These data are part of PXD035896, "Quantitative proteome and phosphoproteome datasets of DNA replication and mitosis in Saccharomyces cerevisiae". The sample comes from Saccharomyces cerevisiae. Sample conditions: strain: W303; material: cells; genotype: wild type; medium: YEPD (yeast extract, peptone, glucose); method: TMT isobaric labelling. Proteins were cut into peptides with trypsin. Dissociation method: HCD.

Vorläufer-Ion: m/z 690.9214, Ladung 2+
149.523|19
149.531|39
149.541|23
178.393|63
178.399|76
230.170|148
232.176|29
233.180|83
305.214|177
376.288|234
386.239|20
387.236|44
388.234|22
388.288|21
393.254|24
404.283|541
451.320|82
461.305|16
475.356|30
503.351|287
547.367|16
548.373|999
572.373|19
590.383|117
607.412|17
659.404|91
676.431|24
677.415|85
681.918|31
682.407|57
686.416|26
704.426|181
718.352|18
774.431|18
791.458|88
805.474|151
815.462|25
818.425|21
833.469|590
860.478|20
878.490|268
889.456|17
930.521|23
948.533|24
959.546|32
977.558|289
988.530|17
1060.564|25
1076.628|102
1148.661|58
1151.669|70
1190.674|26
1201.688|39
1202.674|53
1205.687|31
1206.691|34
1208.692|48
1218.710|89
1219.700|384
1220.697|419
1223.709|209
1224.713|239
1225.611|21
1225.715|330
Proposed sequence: (tmtpro)-VVSNEPK(tmtpro) [confident]
Mods: a TMTpro tag on the N-terminus and a TMTpro tag on K7
Chemical formula: C49[13C]14H107N11[15N]4O18
Theoretical neutral mass: 1379.8270 Da
Precursor mass error: +0.9 ppm
Intensity explained: 60%
Backbone bonds with an ion: 6 of 6
Source protein: Uncharacterized protein YGR130C (YGR130C, P53278)
Position in protein: 42-48
Species: Saccharomyces cerevisiae
Stretches of unproven order: none
Annotated peaks:
149.523|19 (none)
149.531|39 (none)
149.541|23 (none)
178.393|63 (none)
178.399|76 (none)
230.170|148 (none)
232.176|29 (none)
233.180|83 (none)
305.214|177 (whole tag)
376.288|234 (a1)
386.239|20 (none)
387.236|44 (none)
388.234|22 (none)
388.288|21 (none)
393.254|24 (none)
404.283|541 (b1)
451.320|82 (y1)
461.305|16 (none)
475.356|30 (a2)
503.351|287 (b2)
547.367|16 (none)
548.373|999 (y2)
572.373|19 (b3-H2O)
590.383|117 (b3)
607.412|17 (none)
659.404|91 (y3-H2O)
676.431|24 (a4)
677.415|85 (y3)
681.918|31 (parent-H2O^2)
682.407|57 (parent-NH3^2)
686.416|26 (b4-H2O)
704.426|181 (b4)
718.352|18 (none)
774.431|18 (y4-NH3)
791.458|88 (y4)
805.474|151 (a5)
815.462|25 (b5-H2O)
818.425|21 (none)
833.469|590 (b5)
860.478|20 (y5-H2O)
878.490|268 (y5)
889.456|17 (none)
930.521|23 (b6)
948.533|24 (none)
959.546|32 (y6-H2O)
977.558|289 (y6)
988.530|17 (none)
1060.564|25 (none)
1076.628|102 (none)
1148.661|58 (none)
1151.669|70 (none)
1190.674|26 (none)
1201.688|39 (none)
1202.674|53 (none)
1205.687|31 (none)
1206.691|34 (none)
1208.692|48 (none)
1218.710|89 (none)
1219.700|384 (none)
1220.697|419 (none)
1223.709|209 (none)
1224.713|239 (none)
1225.611|21 (none)
1225.715|330 (none)